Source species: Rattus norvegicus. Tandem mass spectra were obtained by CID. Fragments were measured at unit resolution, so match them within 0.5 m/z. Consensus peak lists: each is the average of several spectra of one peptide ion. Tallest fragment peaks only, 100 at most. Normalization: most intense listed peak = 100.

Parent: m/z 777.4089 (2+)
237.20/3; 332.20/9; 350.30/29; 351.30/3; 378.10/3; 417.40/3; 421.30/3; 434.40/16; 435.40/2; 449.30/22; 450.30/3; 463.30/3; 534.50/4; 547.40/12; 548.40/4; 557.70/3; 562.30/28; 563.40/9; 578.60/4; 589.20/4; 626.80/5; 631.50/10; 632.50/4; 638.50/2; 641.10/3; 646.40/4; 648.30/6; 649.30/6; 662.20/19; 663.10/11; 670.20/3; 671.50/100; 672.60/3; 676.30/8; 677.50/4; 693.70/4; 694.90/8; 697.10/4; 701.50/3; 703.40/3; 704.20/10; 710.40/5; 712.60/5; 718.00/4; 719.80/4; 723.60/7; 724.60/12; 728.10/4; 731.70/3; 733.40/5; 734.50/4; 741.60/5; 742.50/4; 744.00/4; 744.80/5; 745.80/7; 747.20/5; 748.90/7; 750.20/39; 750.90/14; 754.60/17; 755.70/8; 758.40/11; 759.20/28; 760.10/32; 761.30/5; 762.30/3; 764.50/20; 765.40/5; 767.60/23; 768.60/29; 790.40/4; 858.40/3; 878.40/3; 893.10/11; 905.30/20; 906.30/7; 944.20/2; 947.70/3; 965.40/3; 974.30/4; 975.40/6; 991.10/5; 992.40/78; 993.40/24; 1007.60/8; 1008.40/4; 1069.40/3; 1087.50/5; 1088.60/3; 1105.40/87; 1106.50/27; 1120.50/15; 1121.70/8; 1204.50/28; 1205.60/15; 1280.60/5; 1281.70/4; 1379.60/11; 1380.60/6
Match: VIHVLSDNELC[+57.0215]VR 99%
Monoisotopic mass: 1552.8032 Da; Share of listed intensity explained: 61%; Backbone bonds with an ion: 11 of 12
Annotation: 332.20 b3-H2O, 350.30 b3, 351.30 b3 13C, 421.30 a4, 434.40 y3, 435.40 y3 13C, 449.30 b4, 450.30 b4 13C, 547.40 y4, 548.40 y4 13C, 562.30 b5, 563.40 b5 13C, 649.30 b6, 671.50 y11++, 676.30 y5, 764.50 b7, 765.40 b7 13C, 768.60 precursor-H2O++, 790.40 y6, 878.40 b8, 905.30 y7, 906.30 y7 13C, 974.30 y8-H2O, 975.40 y8-NH3, 992.40 y8, 993.40 y8 13C, 1007.60 b9, 1008.40 b9 13C, 1087.50 y9-H2O, 1088.60 y9-H2O 13C, 1105.40 y9, 1106.50 y9 13C, 1120.50 b10, 1121.70 b10 13C, 1204.50 y10, 1205.60 y10 13C, 1280.60 b11, 1281.70 b11 13C, 1379.60 b12, 1380.60 b12 13C